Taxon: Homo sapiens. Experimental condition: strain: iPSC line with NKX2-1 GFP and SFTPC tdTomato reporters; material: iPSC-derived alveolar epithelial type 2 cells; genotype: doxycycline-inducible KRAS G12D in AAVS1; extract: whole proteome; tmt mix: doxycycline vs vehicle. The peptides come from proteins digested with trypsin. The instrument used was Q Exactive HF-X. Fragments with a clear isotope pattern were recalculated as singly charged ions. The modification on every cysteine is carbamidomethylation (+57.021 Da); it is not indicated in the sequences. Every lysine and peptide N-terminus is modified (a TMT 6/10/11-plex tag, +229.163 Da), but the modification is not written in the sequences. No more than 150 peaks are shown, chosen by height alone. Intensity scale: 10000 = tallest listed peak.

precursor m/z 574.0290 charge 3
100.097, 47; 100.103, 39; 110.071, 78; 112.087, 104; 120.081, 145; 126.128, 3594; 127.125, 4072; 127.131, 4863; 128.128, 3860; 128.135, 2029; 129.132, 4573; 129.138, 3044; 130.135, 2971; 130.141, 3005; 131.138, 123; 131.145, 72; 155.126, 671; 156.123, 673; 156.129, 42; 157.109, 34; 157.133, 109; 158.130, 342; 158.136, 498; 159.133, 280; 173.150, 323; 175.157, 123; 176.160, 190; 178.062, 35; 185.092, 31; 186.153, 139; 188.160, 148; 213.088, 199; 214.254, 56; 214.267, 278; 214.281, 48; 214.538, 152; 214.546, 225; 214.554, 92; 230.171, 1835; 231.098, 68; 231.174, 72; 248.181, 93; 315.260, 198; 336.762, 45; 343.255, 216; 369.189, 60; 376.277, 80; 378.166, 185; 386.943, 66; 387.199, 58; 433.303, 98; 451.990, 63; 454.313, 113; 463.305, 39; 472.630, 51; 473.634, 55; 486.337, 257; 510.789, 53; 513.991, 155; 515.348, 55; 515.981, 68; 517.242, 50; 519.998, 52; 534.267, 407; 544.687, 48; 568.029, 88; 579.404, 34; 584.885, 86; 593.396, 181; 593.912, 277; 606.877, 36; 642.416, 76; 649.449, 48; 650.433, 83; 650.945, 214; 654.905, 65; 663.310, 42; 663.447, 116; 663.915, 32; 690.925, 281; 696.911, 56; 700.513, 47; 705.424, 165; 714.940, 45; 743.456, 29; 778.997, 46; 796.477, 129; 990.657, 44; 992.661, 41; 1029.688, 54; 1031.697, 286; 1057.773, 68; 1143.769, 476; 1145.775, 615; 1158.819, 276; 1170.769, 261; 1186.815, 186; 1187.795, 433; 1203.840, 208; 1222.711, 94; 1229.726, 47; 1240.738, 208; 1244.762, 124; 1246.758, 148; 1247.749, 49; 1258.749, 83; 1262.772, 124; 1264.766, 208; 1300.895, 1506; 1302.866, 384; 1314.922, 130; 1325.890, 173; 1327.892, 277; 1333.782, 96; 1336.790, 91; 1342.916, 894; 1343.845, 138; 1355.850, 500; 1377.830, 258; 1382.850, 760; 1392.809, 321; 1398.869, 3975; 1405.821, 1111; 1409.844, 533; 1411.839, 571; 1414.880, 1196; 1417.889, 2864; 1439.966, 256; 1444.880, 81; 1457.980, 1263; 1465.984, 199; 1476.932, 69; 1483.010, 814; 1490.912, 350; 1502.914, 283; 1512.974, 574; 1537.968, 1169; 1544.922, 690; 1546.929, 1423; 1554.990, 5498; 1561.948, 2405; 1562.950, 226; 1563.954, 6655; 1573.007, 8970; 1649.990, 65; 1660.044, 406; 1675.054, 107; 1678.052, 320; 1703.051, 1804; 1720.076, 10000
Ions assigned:
- 378.166: y3
- 534.267: y4
- 663.310: y5
- 510.789: y6²⁺
- 1377.830: y7
- 343.255: b1
- 700.513: b2
- 1057.773: b3
- 1186.815: b4
- 593.912: b4²⁺
- 1342.916: b5
- 1439.966: b6
- 1554.990: b7
- 517.242: y4-NH3
- 1325.890: b5-NH3
- 663.447: b5-NH3²⁺
- 1537.968: b7-NH3
- 315.260: a1
- 1158.819: a4
- 1314.922: a5
- 568.029: prec-H2O³⁺
- 1720.076: prec
- 112.087: Imm-R-NH3
- 120.081: Imm-F
- 230.171: whole tag
- 126.128: reporter
- 127.125: reporter
- 127.131: reporter
- 128.128: reporter
- 128.135: reporter
- 129.132: reporter
- 129.138: reporter
- 130.135: reporter
- 130.141: reporter
- 131.138: reporter
- 131.145: reporter
- 231.174: whole tag M+1
Proposed peptides: {"LKKERPDF": "90%"}
Mods: only the fixed ones | Monoisotopic mass: 1719.0652 Da | Intensity explained: 51% | Backbone bonds with an ion: 7 of 7 | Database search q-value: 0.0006 | Taxon: Homo sapiens | Precursor neutral mass: 1719.065 Da | Order not shown by the fragments: none